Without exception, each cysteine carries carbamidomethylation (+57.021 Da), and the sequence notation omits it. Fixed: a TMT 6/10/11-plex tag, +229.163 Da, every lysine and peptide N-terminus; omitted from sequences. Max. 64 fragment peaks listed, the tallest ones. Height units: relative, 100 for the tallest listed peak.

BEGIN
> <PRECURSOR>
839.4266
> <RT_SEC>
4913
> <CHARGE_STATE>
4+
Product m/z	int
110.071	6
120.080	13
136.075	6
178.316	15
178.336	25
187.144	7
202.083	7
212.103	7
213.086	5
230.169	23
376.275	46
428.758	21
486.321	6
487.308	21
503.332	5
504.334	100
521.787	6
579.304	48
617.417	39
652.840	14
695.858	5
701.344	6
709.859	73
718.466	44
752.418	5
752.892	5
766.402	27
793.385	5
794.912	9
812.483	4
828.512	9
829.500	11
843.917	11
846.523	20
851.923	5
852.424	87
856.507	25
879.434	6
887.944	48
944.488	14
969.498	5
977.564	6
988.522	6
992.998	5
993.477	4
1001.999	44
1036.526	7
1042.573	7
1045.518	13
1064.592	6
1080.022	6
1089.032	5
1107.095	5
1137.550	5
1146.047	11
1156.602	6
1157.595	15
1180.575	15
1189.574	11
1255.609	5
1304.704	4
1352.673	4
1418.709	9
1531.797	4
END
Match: RLLEDGEDFNLGDALDSSNSMQTIQK - 99%
Molecular formula: C136[13C]8H234N36[15N]2O51S
Precursor error: -1.3 ppm
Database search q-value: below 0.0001
Protein: Keratin, type I cytoskeletal 18 (KRT18, P05783)
Location: 382-407
Annotation: 376.275 = y1+, 504.334 = y2+, 617.417 = y3+, 718.466 = y4+, 846.523 = y5+, 977.564 = y6+, 1064.592 = y7+, 856.507 = b5+, 428.758 = b5++, 1042.573 = b7+, 521.787 = b7++, 1157.595 = b8+, 579.304 = b8++, 652.840 = b9++, 1418.709 = b10+, 709.859 = b10++, 1531.797 = b11+, 766.402 = b11++, 794.912 = b12++, 852.424 = b13++, 887.944 = b14++, 944.488 = b15++, 1001.999 = b16++, 1045.518 = b17++, 1089.032 = b18++, 1146.047 = b19++, 1189.574 = b20++, 486.321 = y2-H2O+, 487.308 = y2-NH3+, 828.512 = y5-H2O+, 829.500 = y5-NH3+, 701.344 = b10-NH3++, 843.917 = b13-NH3++, 879.434 = b14-NH3++, 992.998 = b16-H2O++, 993.477 = b16-NH3++, 1080.022 = b18-H2O++, 202.083 = internal SN, 120.080 = imm(F), 230.169 = cleaved tag

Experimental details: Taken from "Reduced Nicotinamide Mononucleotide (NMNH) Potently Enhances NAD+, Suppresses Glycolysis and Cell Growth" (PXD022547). The analysed material came from Homo sapiens. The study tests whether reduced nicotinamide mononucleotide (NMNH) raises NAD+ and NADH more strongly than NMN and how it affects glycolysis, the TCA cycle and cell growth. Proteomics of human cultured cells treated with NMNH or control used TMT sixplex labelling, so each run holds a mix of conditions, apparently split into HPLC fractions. Experimental condition: material: cultured cells. Proteins were subjected to digestion with trypsin. The fragmentation method was HCD, and the measurements were made on Orbitrap Fusion Lumos.